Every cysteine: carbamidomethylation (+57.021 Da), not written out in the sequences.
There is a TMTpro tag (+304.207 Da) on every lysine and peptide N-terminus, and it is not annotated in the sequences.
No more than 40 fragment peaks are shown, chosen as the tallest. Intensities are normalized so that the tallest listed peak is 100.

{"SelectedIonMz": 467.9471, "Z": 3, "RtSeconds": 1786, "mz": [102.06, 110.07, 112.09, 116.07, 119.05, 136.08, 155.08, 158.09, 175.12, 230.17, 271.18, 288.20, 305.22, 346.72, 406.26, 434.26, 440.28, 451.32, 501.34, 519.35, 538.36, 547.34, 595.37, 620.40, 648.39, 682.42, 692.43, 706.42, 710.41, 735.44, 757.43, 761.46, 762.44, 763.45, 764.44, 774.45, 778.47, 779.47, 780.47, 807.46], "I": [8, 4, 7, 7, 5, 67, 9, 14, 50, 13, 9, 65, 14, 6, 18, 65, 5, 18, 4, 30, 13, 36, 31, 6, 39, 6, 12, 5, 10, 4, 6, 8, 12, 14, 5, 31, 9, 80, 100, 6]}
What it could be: {"EIYPGSK": 0.99}
Error: +2.4 ppm; Cleavages seen: 6 of 6; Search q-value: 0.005; Observed mass: 1400.819 Da
Labelled peaks:
- 102.06: imm. E
- 136.08: imm. Y
- 305.22: whole tag
- 346.72: y4++
- 406.26: a1
- 434.26: b1
- 451.32: y1
- 519.35: a2
- 538.36: y2
- 547.34: b2
- 595.37: y3
- 682.42: a3
- 692.43: y4
- 710.41: b3
- 779.47: a4
- 807.46: b4

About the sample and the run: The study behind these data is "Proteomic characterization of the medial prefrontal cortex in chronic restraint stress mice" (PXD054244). Derived from Mus musculus. Sample details: material: medial prefrontal cortex. The protein sample was treated with trypsin for digestion. Instrument for these spectra: Orbitrap Fusion Lumos.